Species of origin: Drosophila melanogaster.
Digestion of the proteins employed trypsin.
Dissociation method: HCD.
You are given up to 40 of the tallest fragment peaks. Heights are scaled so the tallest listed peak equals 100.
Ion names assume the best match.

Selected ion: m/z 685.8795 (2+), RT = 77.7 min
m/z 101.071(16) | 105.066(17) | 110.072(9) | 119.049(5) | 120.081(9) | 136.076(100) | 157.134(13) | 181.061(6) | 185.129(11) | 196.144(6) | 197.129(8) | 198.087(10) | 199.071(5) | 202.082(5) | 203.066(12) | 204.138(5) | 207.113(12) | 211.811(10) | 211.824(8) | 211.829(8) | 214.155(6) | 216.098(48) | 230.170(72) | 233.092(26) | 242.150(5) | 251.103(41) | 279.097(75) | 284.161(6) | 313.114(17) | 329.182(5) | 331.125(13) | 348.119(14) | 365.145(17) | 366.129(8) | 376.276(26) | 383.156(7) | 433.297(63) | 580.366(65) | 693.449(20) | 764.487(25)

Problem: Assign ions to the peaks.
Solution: y(1) = 376.276, y(2) = 433.297, y(3) = 580.366, y(4) = 693.449, y(5) = 764.487, b(2) = 279.097, b(3) = 366.129, b(3)-18 = 348.119, a(2) = 251.103, internal IA-28 = 157.134, internal IA = 185.129, internal SQ-18 = 198.087, internal DS = 203.066, internal QI-28 = 214.155, internal SQ = 216.098, internal QI = 242.150, internal DSQ-18 = 313.114, internal SQI = 329.182, internal DSQ = 331.125, Q immonium = 101.071, F immonium = 120.081, Y immonium = 136.076, tag ion = 230.170

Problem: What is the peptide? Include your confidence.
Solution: YDSQIAIFGK(tmt) (prob. 99%)

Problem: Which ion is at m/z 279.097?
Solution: Peak at m/z 279.097, assigned b(2): the first 2 residues (YD), charge 1+.

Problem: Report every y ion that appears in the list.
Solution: y1, y2, y3, y4 and y5.

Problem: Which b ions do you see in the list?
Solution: b2 and b3.

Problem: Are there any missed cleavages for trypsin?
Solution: There are none.